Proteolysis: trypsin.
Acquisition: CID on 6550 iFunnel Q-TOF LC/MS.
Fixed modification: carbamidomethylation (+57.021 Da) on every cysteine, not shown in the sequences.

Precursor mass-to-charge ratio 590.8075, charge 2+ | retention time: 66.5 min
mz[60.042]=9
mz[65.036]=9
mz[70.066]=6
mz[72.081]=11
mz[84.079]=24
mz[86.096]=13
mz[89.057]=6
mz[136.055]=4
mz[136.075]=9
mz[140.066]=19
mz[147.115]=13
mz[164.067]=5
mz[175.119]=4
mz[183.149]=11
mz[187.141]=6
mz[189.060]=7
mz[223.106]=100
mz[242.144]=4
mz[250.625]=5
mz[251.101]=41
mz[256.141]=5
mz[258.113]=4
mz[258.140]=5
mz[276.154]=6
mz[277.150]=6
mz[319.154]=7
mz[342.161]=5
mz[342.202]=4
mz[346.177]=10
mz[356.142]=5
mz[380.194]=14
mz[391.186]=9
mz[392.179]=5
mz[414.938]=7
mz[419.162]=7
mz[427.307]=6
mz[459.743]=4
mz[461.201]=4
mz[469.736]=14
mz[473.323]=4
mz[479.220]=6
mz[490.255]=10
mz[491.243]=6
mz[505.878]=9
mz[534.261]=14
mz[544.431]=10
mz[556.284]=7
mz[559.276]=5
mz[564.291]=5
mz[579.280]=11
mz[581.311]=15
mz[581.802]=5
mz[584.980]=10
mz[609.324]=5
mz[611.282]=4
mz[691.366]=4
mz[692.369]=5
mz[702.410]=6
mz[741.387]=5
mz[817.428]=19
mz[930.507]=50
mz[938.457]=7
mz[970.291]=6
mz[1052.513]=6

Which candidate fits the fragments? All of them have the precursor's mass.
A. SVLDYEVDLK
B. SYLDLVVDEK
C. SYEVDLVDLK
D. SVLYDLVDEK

B, i.e. SYLDLVVDEK. Matching b and y ions: 1 for A, 10 for B, 5 for C and 5 for D.

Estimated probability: 0.99
Peak labels: 223.106 a2, 930.507 y8, 251.101 b2, 817.428 y7, 147.115 y1, 86.096 imm. L/I, 72.081 imm. V, 490.255 y4, 346.177 b3-H2O, 136.075 imm. Y, 391.186 y3, 702.410 y6, 479.220 b4, 276.154 y2, 581.802 p-H2O++, 258.140 y2-H2O, 342.202 int(LDL), 461.201 b4-H2O, 691.366 b6